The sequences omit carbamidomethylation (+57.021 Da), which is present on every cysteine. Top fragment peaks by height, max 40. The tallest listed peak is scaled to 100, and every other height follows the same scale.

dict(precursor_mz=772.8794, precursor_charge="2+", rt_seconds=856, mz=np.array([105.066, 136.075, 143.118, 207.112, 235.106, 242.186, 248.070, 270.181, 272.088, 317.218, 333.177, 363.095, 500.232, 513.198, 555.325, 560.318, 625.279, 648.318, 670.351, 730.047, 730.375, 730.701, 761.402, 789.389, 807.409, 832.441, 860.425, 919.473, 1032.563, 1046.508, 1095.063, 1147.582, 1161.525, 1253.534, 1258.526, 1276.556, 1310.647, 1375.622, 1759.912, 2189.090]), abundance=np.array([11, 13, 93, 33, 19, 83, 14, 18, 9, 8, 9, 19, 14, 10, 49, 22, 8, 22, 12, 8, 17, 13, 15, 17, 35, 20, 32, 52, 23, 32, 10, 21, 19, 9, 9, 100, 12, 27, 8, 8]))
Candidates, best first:
* SFYDLSAISLDGEK	almost certain
Modified residues: none; Elemental formula: C69H105N15O25; Calculated monoisotopic mass: 1543.7406 Da; Error: +2.4 ppm; Matched intensity: 26%; Cleavages seen: 8 of 13; Observed mass: 1543.744 Da
Peak labels: 136.075 [imm(Y)], 207.112 [a2], 235.106 [b2], 333.177 [y3], 513.198 [b4], 648.318 [y6], 761.402 [y7], 832.441 [y8], 919.473 [y9], 1032.563 [y10], 1147.582 [y11], 1310.647 [y12]

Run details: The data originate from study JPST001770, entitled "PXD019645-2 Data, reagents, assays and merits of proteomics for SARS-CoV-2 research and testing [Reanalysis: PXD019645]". Cleavage enzyme: trypsin. Instrument: Orbitrap Fusion Lumos.